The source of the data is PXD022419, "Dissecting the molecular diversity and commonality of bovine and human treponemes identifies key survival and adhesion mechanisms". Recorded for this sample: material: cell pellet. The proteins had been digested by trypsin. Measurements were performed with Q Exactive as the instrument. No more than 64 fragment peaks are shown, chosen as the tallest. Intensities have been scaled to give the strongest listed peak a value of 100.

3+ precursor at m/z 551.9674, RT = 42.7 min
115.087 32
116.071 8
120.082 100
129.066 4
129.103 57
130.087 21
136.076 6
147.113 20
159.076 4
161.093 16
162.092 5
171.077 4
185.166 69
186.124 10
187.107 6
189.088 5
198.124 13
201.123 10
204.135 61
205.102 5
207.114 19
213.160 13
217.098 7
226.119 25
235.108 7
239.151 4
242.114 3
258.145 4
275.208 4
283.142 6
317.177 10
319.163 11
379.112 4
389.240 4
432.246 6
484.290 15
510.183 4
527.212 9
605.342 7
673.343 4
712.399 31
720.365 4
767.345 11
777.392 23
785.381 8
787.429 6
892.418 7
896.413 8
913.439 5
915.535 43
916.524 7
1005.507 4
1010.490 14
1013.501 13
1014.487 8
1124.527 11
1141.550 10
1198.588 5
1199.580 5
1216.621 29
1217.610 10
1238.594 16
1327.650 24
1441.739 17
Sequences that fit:
1. IVPQGEDVRIDIDGK, probability 99%
Modified residues: none | Chemical formula: C71H120N20O25 | Calculated monoisotopic mass: 1652.8733 Da | Precursor mass error: +4.2 ppm | Cleavages seen: 7 of 14 | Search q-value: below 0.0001
Matched peaks:
115.087 32 ?
116.071 8 ?
120.082 100 ?
129.066 4 ?
129.103 57 y1-H2O+
130.087 21 y1-NH3+
136.076 6 ?
147.113 20 y1+
159.076 4 ?
161.093 16 ?
162.092 5 ?
171.077 4 ?
185.166 69 a2+
186.124 10 y2-H2O+
187.107 6 y2-NH3+
189.088 5 ?
198.124 13 ?
201.123 10 ?
204.135 61 y2+
205.102 5 ?
207.114 19 ?
213.160 13 b2+
217.098 7 ?
226.119 25 ?
235.108 7 ?
239.151 4 ?
242.114 3 ?
258.145 4 ?
275.208 4 ?
283.142 6 internal PQG
317.177 10 ?
319.163 11 y3+
379.112 4 ?
389.240 4 ?
432.246 6 y4+
484.290 15 internal DVRI
510.183 4 ?
527.212 9 internal PQGED
605.342 7 ?
673.343 4 ?
712.399 31 ?
720.365 4 ?
767.345 11 ?
777.392 23 ?
785.381 8 ?
787.429 6 ?
892.418 7 ?
896.413 8 ?
913.439 5 ?
915.535 43 y8+
916.524 7 ?
1005.507 4 ?
1010.490 14 ?
1013.501 13 ?
1014.487 8 ?
1124.527 11 ?
1141.550 10 ?
1198.588 5 ?
1199.580 5 ?
1216.621 29 y11+
1217.610 10 ?
1238.594 16 ?
1327.650 24 y12-NH3+
1441.739 17 y13+